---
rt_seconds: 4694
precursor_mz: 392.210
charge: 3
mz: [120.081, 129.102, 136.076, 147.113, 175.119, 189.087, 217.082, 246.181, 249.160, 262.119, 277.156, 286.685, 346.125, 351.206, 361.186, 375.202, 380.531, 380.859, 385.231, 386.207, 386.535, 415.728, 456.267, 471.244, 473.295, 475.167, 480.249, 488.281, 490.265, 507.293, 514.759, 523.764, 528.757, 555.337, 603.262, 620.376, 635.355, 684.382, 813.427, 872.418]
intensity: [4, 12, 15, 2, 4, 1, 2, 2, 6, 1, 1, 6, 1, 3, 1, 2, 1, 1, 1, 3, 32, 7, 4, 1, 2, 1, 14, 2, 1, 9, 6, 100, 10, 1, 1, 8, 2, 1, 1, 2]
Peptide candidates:
1. KSEEEVAARR	fairly high
Formula: C47H83N17O18
Intensity explained: 70%
Bonds covered: 7 of 9
Measured neutral mass: 1173.608 Da
Order taken from the database: A7-R9
Marked peaks: 175.119 [y1]; 473.295 [y4]; 286.685 [y5++]; 351.206 [y6++]; 415.728 [y7++]; 480.249 [y8++]; 523.764 [y9++]; 603.262 [b5]; 385.231 [y3-NH3]; 456.267 [y4-NH3]; 555.337 [y5-NH3]; 684.382 [y6-NH3]; 813.427 [y7-NH3]; 471.244 [y8-H2O++]; 514.759 [y9-H2O++]; 386.207 [precursor-H2O+++]; 386.535 [precursor-NH3+++]; 189.087 [internal SE-CO]; 217.082 [internal SE]; 346.125 [internal SEE]; 475.167 [internal SEEE]

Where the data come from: The sample under study is from Homo sapiens. Method used for fragmentation: HCD.